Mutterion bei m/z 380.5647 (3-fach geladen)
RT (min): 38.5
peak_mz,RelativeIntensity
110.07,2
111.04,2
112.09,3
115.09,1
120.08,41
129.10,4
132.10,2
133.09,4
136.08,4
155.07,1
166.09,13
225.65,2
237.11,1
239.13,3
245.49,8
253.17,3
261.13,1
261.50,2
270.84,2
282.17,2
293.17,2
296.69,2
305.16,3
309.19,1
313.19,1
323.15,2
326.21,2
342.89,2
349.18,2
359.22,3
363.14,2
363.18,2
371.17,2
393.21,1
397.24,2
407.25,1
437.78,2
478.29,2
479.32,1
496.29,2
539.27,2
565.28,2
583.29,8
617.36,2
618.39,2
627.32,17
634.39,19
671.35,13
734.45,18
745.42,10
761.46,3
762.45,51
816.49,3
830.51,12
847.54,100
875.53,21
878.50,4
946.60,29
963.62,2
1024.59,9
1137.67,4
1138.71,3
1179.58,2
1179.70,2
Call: IRAHRQLVF
Chance of being right: 99%
Formula: C52H86N18O11 | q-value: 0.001 | Protein: Stabilin-1 (STAB1, Q9NY15) | Protein positions: 1635-1643 | Protein's organism: Homo sapiens | Measured neutral mass: 1138.672 Da | Order taken from the database: I1-H4
Identified fragments: 110.07 Imm-H | 112.09 Imm-R-NH3 | 120.08 Imm-F | 166.09 y1 | 253.17 b2-NH3 | 309.19 b5-NH3 2+ | 478.29 b4 | 617.36 b5-NH3 | 634.39 b5 | 734.45 a6 | 745.42 b6-NH3 | 762.45 b6 | 847.54 a7 | 875.53 b7

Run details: Material from Homo sapiens was analysed. Sample conditions: material: lung tumor tissue; clinical group: non-small cell lung carcinoma; extract: MHC class I immunoprecipitation (W6/32), eluted peptides. The spectra come from peptides that were not subjected to protease digestion. The data come from orbitrap.